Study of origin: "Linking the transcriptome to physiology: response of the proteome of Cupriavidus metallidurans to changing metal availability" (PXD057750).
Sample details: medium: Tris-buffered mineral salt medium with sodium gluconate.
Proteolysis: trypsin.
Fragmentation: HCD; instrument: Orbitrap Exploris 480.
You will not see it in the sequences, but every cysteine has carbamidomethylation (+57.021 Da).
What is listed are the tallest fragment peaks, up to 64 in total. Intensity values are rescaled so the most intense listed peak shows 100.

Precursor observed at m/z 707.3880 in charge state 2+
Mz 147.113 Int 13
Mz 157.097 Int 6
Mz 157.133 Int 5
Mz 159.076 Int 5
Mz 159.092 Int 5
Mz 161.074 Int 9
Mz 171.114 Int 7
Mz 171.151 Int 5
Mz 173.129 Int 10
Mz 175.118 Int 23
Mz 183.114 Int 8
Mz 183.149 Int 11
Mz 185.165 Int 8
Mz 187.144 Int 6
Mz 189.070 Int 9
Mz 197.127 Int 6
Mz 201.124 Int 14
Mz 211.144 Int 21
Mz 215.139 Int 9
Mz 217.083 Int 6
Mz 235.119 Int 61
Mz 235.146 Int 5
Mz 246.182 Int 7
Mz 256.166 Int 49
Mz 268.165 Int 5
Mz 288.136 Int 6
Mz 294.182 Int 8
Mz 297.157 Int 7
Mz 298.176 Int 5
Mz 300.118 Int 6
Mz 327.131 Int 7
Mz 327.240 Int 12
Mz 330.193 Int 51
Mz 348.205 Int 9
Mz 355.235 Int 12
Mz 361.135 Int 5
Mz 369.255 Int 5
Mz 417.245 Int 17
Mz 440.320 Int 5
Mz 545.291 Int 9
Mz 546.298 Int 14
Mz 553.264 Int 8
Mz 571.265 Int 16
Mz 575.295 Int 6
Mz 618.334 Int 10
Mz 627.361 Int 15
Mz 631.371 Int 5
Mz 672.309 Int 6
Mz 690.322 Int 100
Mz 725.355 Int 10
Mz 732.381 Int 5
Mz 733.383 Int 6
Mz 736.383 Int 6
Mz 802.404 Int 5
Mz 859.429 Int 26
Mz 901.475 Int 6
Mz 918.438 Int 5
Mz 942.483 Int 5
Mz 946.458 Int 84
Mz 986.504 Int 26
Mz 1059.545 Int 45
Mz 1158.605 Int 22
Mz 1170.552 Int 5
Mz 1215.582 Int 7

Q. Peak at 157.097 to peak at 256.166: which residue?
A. Observed 99.069, residue mass 99.068, matched to valine (V).

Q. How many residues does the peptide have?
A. A total of 14 residues.

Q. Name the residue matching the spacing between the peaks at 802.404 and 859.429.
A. Subtraction gives 57.025, which matches the residue mass of glycine (G) (57.021).

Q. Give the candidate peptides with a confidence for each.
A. VGVVISGGNVDLER
Reliability: near certain, 99%

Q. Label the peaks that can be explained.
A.
175.118,y(1)
417.245,y(3)
802.404,y(7)
859.429,y(8)
946.458,y(9)
1059.545,y(10)
1158.605,y(11)
157.097,b(2)
256.166,b(3)
355.235,b(4)
327.240,a(4)

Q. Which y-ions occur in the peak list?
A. y1, y3, y7, y8, y9, y10 and y11.